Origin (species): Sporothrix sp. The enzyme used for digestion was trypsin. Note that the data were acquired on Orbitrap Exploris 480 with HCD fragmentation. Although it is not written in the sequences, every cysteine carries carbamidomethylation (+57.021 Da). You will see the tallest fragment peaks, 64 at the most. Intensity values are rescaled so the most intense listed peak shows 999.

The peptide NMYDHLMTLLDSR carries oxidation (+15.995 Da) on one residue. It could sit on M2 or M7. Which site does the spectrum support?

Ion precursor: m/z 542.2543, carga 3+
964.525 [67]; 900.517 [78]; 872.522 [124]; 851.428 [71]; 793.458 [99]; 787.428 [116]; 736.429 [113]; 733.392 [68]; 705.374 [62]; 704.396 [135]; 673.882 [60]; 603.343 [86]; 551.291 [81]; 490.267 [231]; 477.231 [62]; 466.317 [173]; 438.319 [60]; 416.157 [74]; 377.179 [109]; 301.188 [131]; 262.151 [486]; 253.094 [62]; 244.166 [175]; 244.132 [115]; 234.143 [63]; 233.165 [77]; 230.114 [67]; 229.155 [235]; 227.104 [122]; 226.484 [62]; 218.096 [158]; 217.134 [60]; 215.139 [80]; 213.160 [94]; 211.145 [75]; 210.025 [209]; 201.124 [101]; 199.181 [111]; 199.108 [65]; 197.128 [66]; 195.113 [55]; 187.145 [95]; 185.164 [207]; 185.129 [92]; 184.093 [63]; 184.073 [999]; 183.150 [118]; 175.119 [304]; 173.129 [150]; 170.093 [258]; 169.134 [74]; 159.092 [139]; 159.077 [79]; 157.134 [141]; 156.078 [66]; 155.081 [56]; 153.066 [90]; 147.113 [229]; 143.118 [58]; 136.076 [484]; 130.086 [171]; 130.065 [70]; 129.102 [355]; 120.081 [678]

Ion evidence (y9(2+) at 551.291, y7 at 851.428 and y8 at 964.525) fits M7, not M2. The modification sits at M7, so the peptide is NMYDHLM[Oxidation]TLLDSR.

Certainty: 0.99
Peaks accounted for:
- immonium Y, 136.076
- y1, 175.119
- a2, 218.096
- y2, 262.151
- y3, 377.179
- internal YDH, 416.157
- y4, 490.267
- y9(2+), 551.291
- y5, 603.343
- y6, 704.396
- y7-CH4SO, 787.428
- y7, 851.428
- y8-CH4SO, 900.517
- y8, 964.525